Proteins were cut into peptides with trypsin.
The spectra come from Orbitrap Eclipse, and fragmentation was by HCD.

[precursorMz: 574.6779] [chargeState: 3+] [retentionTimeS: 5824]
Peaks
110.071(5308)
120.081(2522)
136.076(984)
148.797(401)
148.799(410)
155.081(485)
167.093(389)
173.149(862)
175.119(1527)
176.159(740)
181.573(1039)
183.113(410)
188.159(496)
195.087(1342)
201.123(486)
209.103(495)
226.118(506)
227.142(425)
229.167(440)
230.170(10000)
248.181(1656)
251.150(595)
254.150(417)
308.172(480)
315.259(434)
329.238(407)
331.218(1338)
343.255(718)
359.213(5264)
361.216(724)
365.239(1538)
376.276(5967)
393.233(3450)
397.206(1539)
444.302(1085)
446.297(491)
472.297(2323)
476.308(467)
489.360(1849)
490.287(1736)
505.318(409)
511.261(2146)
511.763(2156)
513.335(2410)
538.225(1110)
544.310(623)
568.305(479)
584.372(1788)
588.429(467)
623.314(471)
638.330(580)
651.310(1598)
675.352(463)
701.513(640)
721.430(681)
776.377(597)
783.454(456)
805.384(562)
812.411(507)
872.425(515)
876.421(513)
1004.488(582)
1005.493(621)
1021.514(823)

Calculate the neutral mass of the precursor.
The calculation (m/z − 1.00728) × 3 returns 1721.012 Da.

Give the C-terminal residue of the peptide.
Lysine [K].

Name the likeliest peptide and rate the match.
[TMT6plex]-YREDLDLVLK[TMT6plex] [99%]

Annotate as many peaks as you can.
tag ion: 230.170
y1: 376.276
b1: 393.233
b6²⁺ isotope: 511.763
b6²⁺: 511.261
y2: 489.360
b4²⁺: 397.206
a1: 365.239
Imm-Y: 136.076
b6: 1021.514
y4: 701.513
b6-NH3 isotope: 1005.493
b4-NH3: 776.377
b6-NH3: 1004.488
y3: 588.429

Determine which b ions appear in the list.
b1, b4 and b6.

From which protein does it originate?
Multidrug resistance-associated protein 1 (Abcc1, O35379), residues 1299 to 1308.